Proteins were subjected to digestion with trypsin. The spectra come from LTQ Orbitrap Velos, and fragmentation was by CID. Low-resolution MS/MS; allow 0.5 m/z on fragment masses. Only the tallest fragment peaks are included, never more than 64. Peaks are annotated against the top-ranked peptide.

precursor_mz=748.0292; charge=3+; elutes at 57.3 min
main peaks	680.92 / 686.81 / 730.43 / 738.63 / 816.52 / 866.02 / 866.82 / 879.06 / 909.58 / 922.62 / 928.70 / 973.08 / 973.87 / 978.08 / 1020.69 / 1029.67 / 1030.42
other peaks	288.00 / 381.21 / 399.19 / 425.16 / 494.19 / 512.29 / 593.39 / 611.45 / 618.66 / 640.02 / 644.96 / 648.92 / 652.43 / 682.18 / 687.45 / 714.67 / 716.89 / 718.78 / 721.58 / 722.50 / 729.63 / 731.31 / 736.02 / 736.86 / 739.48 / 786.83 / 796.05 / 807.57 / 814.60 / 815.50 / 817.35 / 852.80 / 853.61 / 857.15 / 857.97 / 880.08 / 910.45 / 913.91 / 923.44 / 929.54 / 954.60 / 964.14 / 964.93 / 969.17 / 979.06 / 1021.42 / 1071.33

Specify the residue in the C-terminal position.
It is aspartate (D).

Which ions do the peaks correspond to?
288.00 → y3 +PGD
425.16 → y4 +H
644.96 → y11++
816.52 → y14++ +NND
866.02 → y15++ +V
922.62 → y16++ +L
973.08 → y17++ +T
1029.67 → y18++ +L
686.81 → y18+++
399.19 → b4
512.29 → b5 +L
611.45 → b6 +V
954.60 → b9 +NND
796.05 → b14++
909.58 → b16++ +NL
978.08 → b17++ +H
857.15 → y15-H2O++
1020.69 → y18-H2O++
680.92 → y18-H2O+++
381.21 → b4-H2O
494.19 → b5-H2O
593.39 → b6-H2O

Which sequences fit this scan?
AILTLVNNDDRDSYNLHPGD
Posterior probability: 99%

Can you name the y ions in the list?
y3, y4, y11, y14, y15, y16, y17 and y18.